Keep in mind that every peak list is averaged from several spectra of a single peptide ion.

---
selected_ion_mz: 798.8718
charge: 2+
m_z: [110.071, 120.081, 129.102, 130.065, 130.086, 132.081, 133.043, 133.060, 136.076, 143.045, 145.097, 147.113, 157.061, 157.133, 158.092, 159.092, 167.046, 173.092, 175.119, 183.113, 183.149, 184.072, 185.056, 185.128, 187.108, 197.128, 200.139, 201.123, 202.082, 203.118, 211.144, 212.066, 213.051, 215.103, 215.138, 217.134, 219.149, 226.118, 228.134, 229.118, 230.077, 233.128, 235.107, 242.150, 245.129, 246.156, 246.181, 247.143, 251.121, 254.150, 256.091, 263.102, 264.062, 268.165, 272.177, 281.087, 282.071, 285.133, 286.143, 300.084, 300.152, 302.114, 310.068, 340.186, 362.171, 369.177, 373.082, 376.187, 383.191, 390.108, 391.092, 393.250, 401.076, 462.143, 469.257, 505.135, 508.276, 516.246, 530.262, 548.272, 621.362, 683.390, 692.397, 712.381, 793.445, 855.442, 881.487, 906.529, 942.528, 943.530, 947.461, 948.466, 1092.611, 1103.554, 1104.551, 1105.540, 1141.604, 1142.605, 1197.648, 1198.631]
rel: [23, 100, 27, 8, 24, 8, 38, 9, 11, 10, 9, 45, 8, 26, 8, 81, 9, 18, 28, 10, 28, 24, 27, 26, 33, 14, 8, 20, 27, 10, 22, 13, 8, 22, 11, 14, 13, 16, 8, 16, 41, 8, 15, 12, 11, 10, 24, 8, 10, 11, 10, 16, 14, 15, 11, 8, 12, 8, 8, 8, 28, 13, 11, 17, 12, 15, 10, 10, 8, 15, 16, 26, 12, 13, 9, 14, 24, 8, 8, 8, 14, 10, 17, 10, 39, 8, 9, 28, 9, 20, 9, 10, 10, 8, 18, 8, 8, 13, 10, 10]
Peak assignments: 147.113: y_1+, 246.181: y_2+, 393.250: y_3+, 508.276: y_4+, 621.362: y_5+, 692.397: y_6+, 793.445: y_7+, 906.529: y_8+, 1092.611: y_9+, 230.077: b_2+, 390.108: b_3+, 505.135: b_4+, 129.102: y_1-H2O+, 130.086: y_1-NH3+, 212.066: b_2-H2O+, 213.051: b_2-NH3+, 373.082: b_3-NH3+, 202.082: a_2+, 300.152: int(ALD), 362.171: int(DFV), 376.187: int(LDF), 391.092: int(DC[+57.0215]D), 462.143: int(C[+57.0215]DW), 516.246: int(DWLT), 120.081: immonium F, 133.043: immonium C(cam), 159.092: immonium W
Likeliest peptide: NDC[+57.0215]DWLTALDFVK, 0.99
Mods: carbamidomethylation on C3; Matched intensity: 43%; Residues the ladder does not order: N1-D2

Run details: The sample originates from Escherichia coli. Fragmentation method: HCD.